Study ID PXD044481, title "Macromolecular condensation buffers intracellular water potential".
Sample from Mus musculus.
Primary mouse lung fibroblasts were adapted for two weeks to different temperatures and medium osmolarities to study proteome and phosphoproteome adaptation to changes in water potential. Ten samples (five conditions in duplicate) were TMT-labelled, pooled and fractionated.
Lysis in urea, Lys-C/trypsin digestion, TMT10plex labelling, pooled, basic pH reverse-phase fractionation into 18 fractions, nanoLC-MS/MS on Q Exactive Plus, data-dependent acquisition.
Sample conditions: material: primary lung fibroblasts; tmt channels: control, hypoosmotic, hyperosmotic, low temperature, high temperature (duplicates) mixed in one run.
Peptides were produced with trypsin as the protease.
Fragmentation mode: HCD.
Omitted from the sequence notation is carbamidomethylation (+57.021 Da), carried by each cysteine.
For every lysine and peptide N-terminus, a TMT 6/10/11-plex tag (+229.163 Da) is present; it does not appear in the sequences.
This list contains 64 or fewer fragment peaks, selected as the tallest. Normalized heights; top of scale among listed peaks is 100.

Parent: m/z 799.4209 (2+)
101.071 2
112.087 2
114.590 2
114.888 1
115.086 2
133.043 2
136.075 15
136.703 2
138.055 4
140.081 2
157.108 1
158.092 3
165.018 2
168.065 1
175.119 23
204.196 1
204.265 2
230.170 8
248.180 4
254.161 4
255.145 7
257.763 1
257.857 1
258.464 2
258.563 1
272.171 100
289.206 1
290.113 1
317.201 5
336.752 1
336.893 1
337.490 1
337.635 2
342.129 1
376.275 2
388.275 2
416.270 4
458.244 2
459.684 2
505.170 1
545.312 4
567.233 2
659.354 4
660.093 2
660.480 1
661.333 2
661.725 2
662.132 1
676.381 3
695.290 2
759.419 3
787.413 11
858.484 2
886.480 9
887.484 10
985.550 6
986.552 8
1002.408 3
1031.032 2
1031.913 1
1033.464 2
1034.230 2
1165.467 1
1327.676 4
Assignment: SVENQVVPEDPR
Est. probability: 99%
Mods: only the fixed ones
Calculated mass: 1596.8310 Da
Precursor mass error: -2.4 ppm
Bond coverage: 9 of 11
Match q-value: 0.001
Residues whose order the peaks leave open: P8-D10
Ions assigned: 101.071 -> imm(Q), 112.087 -> imm(R-NH3), 157.108 -> y1-H2O, 158.092 -> y1-NH3, 175.119 -> y1, 230.170 -> tag ion, 254.161 -> y2-H2O, 255.145 -> y2-NH3, 272.171 -> y2, 289.206 -> a1, 317.201 -> b1, 342.129 -> internal PED, 388.275 -> a2, 416.270 -> b2, 545.312 -> b3, 659.354 -> b4, 759.419 -> a5, 787.413 -> b5, 858.484 -> a6, 886.480 -> b6, 985.550 -> b7